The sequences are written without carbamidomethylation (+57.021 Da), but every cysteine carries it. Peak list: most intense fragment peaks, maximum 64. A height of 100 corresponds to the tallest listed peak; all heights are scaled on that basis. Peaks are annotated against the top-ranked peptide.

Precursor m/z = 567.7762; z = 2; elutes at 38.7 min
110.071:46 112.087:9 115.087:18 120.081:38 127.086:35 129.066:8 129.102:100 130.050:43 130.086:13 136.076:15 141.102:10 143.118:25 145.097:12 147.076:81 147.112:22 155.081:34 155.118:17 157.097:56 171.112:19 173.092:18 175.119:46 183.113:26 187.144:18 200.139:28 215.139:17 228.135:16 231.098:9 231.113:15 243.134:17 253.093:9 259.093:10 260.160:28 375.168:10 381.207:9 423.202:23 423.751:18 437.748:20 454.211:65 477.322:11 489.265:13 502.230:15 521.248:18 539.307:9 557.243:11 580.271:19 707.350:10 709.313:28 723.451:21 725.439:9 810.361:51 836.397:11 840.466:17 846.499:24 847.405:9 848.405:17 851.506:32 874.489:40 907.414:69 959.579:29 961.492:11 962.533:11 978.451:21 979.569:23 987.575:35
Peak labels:
y1 +R 175.12
y4 +FEE 580.27
y5 +E 709.31
y6 +T 810.36
y7 +P 907.41
y7^2 454.21
y8 +A 978.45
b2 +GV 157.10
b3 +A 228.14
a2 129.10
a3 200.14
Imm-R-NH3 112.09
Imm-F 120.08
Peptide: GVAPTEFEER [almost certain]
Calculated monoisotopic mass: 1133.5353 Da
Error: +2.2 ppm
Matched intensity: 35%
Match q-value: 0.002
Residues whose order the peaks leave open: G1-V2, F7-E9

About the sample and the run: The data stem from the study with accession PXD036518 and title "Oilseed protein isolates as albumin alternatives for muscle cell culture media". Digestion enzyme: trypsin. Acquisition details: instrument Orbitrap Exploris 480, fragmentation HCD.